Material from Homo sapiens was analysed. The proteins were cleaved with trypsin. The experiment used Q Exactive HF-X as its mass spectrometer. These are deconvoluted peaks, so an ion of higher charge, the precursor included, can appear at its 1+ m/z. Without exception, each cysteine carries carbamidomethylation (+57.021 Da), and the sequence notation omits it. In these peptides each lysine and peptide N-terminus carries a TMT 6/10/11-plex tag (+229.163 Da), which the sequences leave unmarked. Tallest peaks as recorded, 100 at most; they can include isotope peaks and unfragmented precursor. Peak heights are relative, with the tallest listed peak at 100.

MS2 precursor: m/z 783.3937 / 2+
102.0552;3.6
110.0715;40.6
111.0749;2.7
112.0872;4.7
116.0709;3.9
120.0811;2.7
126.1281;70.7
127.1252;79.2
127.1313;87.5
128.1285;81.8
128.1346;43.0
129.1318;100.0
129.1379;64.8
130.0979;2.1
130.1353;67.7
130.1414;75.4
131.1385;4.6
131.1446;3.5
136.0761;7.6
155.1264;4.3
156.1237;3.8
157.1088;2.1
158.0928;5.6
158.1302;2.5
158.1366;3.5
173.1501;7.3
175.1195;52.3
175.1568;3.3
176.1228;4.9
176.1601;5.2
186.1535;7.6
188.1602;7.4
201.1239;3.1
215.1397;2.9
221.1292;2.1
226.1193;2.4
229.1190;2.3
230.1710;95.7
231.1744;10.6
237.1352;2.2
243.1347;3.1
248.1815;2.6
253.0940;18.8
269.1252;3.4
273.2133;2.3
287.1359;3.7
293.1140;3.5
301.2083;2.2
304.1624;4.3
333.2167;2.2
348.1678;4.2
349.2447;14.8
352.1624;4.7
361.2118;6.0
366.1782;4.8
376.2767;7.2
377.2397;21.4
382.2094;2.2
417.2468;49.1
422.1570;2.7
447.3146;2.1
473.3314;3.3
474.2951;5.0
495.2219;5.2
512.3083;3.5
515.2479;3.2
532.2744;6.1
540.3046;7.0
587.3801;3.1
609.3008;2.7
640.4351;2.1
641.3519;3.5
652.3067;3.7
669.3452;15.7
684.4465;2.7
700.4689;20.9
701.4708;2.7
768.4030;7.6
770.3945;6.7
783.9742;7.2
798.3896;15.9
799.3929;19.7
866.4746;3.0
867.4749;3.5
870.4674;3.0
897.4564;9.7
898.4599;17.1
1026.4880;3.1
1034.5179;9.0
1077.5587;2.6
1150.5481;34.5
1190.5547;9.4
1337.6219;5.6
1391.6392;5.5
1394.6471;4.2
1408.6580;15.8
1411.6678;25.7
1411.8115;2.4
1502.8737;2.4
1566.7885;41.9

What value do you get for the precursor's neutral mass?
Applying (m/z − 1.00728) × 2 yields 1564.773 Da.

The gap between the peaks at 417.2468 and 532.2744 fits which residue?
Delta = 115.0276; match: aspartate (D) (residue mass 115.0269).

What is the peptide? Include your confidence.
FYEEVHDLER - near certain

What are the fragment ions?
tag reporter 129.1318 | tag ion 230.1710 | tag reporter 127.1313 | tag reporter 128.1285 | tag reporter 127.1252 | tag reporter 130.1414 | tag reporter 126.1281 | tag reporter 130.1353 | tag reporter 129.1379 | y1 175.1195 | y3 417.2468 | tag reporter 128.1346 | immonium H 110.0715 | b1 377.2397 | b4 798.3896 | b3 669.3452 | a1 349.2447 | tag ion isotope 231.1744 | b5 897.4564 | b6 1034.5179 | immonium Y 136.0761 | y6 768.4030 | b2 540.3046 | a4 770.3945 | y4 532.2744 | y1-NH3 158.0928 | internal EEVH 495.2219 | y1 isotope 176.1228 | internal EVH 366.1782 | immonium R-NH3 112.0872 | internal VHD 352.1624 | tag reporter 131.1385 | y2 304.1624 | internal EVH-H2O 348.1678 | y5-NH3 652.3067 | y2-NH3 287.1359 | immonium E 102.0552 | a3 641.3519 | tag reporter 131.1446 | a2 512.3083 | y4-NH3 515.2479 | y8 1026.4880 | internal YEE 422.1570 | immonium F 120.0811 | immonium H isotope 111.0749 | y1-H2O 157.1088

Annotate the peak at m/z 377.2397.
The peak at m/z 377.2397 is the ion b1, which here means the first residue (F), charge 1+.

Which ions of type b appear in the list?
b1, b2, b3, b4, b5 and b6.